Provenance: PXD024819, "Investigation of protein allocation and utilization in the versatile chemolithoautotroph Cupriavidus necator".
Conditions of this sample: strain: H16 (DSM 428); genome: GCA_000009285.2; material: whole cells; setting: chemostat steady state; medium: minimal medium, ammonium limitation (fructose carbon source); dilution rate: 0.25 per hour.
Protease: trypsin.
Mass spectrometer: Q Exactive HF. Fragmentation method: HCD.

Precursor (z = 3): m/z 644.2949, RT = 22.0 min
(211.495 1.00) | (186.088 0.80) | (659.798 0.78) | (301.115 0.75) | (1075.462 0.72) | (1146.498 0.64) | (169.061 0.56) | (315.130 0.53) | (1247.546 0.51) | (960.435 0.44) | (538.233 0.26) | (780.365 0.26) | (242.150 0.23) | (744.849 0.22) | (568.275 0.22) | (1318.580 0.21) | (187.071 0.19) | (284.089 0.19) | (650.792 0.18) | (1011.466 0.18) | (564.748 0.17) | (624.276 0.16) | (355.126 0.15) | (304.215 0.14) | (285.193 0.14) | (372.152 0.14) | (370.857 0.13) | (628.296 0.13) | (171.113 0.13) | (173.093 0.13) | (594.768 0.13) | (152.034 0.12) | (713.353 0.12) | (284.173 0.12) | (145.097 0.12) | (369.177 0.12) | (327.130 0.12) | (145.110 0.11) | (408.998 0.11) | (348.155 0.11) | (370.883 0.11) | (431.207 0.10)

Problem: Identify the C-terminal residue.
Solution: Lysine, symbol K.

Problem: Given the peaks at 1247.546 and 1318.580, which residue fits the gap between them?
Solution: Observed 71.034, residue mass 71.037, matched to alanine (A).

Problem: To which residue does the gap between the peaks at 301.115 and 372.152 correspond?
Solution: Peak-to-peak difference 71.037; matches alanine (A), residue mass 71.037.

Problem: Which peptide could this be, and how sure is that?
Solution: {"GQDAAGIATAN[+0.9840]GSTFHM[+15.9949]HK": 0.99}

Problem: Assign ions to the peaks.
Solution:
m/z 284.173: y2
m/z 431.207: y3
m/z 568.275: y4
m/z 960.435: y8
m/z 1075.462: y9
m/z 538.233: y9++
m/z 1146.498: y10
m/z 1247.546: y11
m/z 624.276: y11++
m/z 1318.580: y12
m/z 659.798: y12++
m/z 744.849: y14++
m/z 780.365: y15++
m/z 186.088: b2
m/z 301.115: b3
m/z 372.152: b4
m/z 1011.466: y9-CH4SO
m/z 564.748: y10-H2O++
m/z 650.792: y12-H2O++
m/z 169.061: b2-NH3
m/z 284.089: b3-NH3
m/z 355.126: b4-NH3
m/z 145.097: int(AT-CO)
m/z 171.113: int(GI)
m/z 173.093: int(AT)
m/z 187.071: int(DA)
m/z 242.150: int(AGI)
m/z 315.130: int(QDA)

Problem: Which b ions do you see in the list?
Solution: b2, b3 and b4.

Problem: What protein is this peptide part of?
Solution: Amidophosphoribosyltransferase (purF, Q0K8I2), residues 28 to 46.

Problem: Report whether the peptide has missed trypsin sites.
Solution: Zero missed sites.